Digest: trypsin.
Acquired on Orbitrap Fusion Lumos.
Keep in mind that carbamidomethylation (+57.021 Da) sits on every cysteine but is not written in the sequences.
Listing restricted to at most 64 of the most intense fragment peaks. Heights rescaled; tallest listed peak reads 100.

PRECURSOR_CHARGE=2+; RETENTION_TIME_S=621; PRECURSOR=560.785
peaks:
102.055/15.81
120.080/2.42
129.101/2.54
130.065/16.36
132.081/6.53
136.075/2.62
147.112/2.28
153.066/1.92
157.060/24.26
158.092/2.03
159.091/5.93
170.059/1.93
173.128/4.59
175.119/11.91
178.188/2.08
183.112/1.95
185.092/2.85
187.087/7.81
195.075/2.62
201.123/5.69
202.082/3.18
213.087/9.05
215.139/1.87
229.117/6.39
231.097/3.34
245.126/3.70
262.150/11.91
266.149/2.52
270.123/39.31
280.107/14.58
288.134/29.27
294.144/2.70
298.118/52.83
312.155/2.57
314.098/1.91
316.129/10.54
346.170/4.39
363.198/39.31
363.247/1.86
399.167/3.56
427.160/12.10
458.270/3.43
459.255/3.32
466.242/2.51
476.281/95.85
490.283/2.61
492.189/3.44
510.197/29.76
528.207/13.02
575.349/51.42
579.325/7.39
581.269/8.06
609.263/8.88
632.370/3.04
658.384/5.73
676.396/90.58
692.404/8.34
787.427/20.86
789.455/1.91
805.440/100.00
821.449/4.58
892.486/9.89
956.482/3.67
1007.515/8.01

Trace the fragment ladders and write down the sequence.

With m/z 560.785 and charge 2+, the precursor has a neutral mass of 1119.555 Da.

y fragments, read from the C-terminus, starting with one water and one proton (19.018):
y1 175.119: +156.101 = R
y2 262.150: +87.031 = S
y3 363.198: +101.048 = T
y4 476.281: +113.083 = L/I
y5 575.349: +99.068 = V
y6 676.396: +101.047 = T
y7 805.440: +129.044 = E
Mass difference, last y ion to MH+: 315.12 = tentatively E + W, order unknown

Combined: <gap 315.12>ETVLTSR. These steps give only the mass of each gap. Each L may be isoleucine.

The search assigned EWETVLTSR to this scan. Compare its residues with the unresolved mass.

The gap of 315.12 is EW, calculated 315.122.
Its calculated mass is 1119.556 Da, and the precursor gives 1119.555.

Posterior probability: 0.99
Fragment ions: 805.440 y7 | 476.281 y4 | 676.396 y6 | 298.118 b2-H2O | 575.349 y5 | 363.198 y3 | 288.134 a2 | 787.427 y7-H2O | 102.055 a1 | 528.207 b4-H2O | 427.160 b3-H2O | 175.119 y1 | 262.150 y2 | 316.129 b2 | 213.087 internal ET-H2O | 159.091 imm. W | 658.384 y6-H2O | 201.123 internal TV | 173.128 internal TV-CO | 346.170 y3-NH3 | 245.126 y2-NH3 | 458.270 y4-H2O | 231.097 internal ET | 459.255 y4-NH3 | 158.092 y1-NH3 | 183.112 internal TV-H2O | 215.139 internal LT